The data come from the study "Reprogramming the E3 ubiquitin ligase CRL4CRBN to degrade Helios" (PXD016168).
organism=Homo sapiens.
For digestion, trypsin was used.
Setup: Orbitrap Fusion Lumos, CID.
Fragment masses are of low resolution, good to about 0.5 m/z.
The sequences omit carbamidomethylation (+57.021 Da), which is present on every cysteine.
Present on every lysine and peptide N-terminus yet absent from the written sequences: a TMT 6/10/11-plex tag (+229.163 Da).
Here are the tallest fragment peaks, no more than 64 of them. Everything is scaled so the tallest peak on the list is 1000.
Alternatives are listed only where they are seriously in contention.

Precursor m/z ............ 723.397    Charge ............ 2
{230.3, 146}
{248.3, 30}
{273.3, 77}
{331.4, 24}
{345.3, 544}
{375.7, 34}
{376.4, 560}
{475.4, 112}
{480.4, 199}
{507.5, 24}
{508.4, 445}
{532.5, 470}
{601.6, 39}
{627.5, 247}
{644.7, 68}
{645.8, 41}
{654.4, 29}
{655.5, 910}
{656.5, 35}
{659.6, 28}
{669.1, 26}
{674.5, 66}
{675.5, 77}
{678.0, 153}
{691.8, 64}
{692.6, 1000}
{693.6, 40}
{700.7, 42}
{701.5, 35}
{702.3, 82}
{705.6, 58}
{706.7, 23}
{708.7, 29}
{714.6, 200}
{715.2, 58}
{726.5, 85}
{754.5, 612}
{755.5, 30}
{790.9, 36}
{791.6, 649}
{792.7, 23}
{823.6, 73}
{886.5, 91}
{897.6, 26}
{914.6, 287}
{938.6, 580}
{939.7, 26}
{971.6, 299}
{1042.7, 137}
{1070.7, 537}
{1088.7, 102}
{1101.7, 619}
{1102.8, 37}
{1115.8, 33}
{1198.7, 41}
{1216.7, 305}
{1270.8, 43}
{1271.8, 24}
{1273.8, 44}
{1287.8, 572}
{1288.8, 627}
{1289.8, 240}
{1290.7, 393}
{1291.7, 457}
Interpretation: DYFVCGVK
ID confidence: 99%
Molecular formula: C61[13C]8H106N12[15N]2O17S
Calculated monoisotopic mass: 1444.7790 Da
Intensity explained: 68%
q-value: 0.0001
Species: Homo sapiens
Neutral mass: 1444.779 Da
Residues the ladder does not order: none
Fragment ions:
{230.3, 146} = ?
{248.3, 30} = ?
{273.3, 77} = ?
{331.4, 24} = ?
{345.3, 544} = b1
{375.7, 34} = ?
{376.4, 560} = y1
{475.4, 112} = y2
{480.4, 199} = a2
{507.5, 24} = ?
{508.4, 445} = b2
{532.5, 470} = y3
{601.6, 39} = ?
{627.5, 247} = a3
{644.7, 68} = ?
{645.8, 41} = ?
{654.4, 29} = ?
{655.5, 910} = b3
{656.5, 35} = b3 13C
{659.6, 28} = ?
{669.1, 26} = ?
{674.5, 66} = y4-H2O
{675.5, 77} = y4-NH3
{678.0, 153} = ?
{691.8, 64} = ?
{692.6, 1000} = y4
{693.6, 40} = y4 13C
{700.7, 42} = ?
{701.5, 35} = ?
{702.3, 82} = ?
{705.6, 58} = ?
{706.7, 23} = ?
{708.7, 29} = ?
{714.6, 200} = prec-H2O^2
{715.2, 58} = ?
{726.5, 85} = a4
{754.5, 612} = b4
{755.5, 30} = b4 13C
{790.9, 36} = ?
{791.6, 649} = y5
{792.7, 23} = y5 13C
{823.6, 73} = ?
{886.5, 91} = a5
{897.6, 26} = ?
{914.6, 287} = b5
{938.6, 580} = y6
{939.7, 26} = y6 13C
{971.6, 299} = b6
{1042.7, 137} = a7
{1070.7, 537} = b7
{1088.7, 102} = ?
{1101.7, 619} = y7
{1102.8, 37} = y7 13C
{1115.8, 33} = ?
{1198.7, 41} = ?
{1216.7, 305} = ?
{1270.8, 43} = ?
{1271.8, 24} = ?
{1273.8, 44} = ?
{1287.8, 572} = ?
{1288.8, 627} = ?
{1289.8, 240} = ?
{1290.7, 393} = ?
{1291.7, 457} = ?